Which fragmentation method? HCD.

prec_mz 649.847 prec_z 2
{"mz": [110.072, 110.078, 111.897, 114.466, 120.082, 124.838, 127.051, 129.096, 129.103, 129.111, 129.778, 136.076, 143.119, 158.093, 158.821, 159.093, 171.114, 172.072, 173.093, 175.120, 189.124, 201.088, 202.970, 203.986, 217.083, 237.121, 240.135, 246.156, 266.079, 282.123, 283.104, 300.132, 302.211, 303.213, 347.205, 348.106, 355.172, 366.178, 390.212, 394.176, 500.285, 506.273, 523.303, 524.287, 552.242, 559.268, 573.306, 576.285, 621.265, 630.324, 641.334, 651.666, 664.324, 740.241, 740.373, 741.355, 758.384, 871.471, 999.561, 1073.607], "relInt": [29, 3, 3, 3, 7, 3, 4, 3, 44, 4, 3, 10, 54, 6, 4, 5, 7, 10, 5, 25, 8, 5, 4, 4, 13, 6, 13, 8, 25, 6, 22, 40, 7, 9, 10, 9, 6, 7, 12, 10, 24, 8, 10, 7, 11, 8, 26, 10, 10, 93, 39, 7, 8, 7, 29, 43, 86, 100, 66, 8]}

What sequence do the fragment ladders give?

The precursor m/z of 649.847 at charge 2+ translates to a neutral mass of 1297.679 Da.

y ions in order from the C-terminus, measured from water plus a proton (19.018):
y1 175.120: +156.102 = R
y2 246.156: +71.036 = A
y3 347.205: +101.049 = T
y5 573.306: +226.101 = a mass that would fit E + P
y6 630.324: +57.018 = G
y7 758.384: +128.060 = Q
y8 871.471: +113.087 = L/I
y9 999.561: +128.090 = K
Going from the last y ion to the whole peptide (MH+): 299.13 = a stretch that the mass alone does not identify

Stepping through the b ions from the N-terminus, beginning from a proton (1.007):
b2 172.072: +171.065 = a mass that would fit G + N
b3 300.132: +128.060 = Q

So far the sequence reads <gap 171.065>QKLQG<gap 226.101>TAR, with masses in place of the unread parts. Read L as L or I.

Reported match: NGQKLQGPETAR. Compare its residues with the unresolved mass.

171.065 Da is NG, whose residues add up to 171.064.
226.101 Da is PE, whose residues add up to 226.095.
The whole peptide comes to 1297.674 Da, against 1297.679 measured.

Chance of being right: 99%
Fragment assignments: 871.47 y8+, 630.32 y6+, 758.38 y7+, 999.56 y9+, 741.36 y7-NH3+, 300.13 b3+, 641.33 parent-NH3++, 740.37 y7-H2O+, 573.31 y5+, 175.12 y1+, 500.29 y9++, 283.10 b3-NH3+, 172.07 b2+, 523.30 b5-H2O+, 347.21 y3+, 246.16 y2+, 524.29 b5-NH3+, 282.12 b3-H2O+, 158.09 y1-NH3+, 173.09 int(TA)